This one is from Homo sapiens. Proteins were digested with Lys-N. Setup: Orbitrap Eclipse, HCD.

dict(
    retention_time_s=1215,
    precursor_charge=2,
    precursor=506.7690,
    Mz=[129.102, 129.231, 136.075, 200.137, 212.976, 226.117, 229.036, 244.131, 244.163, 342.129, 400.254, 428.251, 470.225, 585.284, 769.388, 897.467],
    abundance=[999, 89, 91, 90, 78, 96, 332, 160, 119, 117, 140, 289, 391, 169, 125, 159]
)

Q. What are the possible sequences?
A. KAEVPEDKP - 98%

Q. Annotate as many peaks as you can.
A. 200.137 [b2]; 244.163 [y2]; 342.129 [int. PED]; 400.254 [a4]; 428.251 [b4]; 470.225 [y4-H2O]; 585.284 [y5]; 769.388 [b7]; 897.467 [b8]

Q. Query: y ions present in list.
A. y2 and y5.